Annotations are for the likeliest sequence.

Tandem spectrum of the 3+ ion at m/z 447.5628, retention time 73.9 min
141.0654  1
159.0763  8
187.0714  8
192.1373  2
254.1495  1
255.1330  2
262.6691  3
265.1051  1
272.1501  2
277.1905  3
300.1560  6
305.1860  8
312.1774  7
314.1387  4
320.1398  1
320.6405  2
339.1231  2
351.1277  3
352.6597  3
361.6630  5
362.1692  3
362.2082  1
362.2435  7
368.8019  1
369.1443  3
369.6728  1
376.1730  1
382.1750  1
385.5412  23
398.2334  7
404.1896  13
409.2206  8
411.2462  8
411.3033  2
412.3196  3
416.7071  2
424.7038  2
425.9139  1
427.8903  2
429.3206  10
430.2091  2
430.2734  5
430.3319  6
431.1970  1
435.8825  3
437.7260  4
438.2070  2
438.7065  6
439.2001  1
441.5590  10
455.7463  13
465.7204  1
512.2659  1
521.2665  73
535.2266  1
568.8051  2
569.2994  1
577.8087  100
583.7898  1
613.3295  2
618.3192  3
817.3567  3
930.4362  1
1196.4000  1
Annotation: 159.0763 a2+; 187.0714 b2+; 262.6691 y4++; 300.1560 b3+; 312.1774 y2+; 385.5412 y9+++; 398.2334 y6++; 409.2206 y10+++; 411.2462 y3+; 431.1970 b4+; 441.5590 p-H2O+++; 455.7463 y7++; 465.7204 b8++; 512.2659 y8-H2O++; 521.2665 y8++; 568.8051 y9-H2O++; 569.2994 y9-NH3++; 577.8087 y9++; 583.7898 b10++; 613.3295 y10++; 817.3567 b7+; 930.4362 b8+
Call: DALMDRDLVHR
Match confidence: near certain, 99%
Modified residues: none
Calculated monoisotopic mass: 1339.6667 Da
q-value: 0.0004
Protein: Splicing factor 3B subunit 1 (SF3B1, O75533)
Species: Homo sapiens
Observed mass: 1339.667 Da

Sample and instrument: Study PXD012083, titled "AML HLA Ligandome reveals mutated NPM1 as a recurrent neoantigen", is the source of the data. Sampled organism(s): Homo sapiens. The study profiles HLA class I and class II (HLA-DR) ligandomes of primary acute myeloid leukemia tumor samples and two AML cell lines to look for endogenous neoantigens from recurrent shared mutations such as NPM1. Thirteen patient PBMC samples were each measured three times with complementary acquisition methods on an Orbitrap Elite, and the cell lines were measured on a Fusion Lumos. Protease digestion: not performed. Fragmentation was done with CID.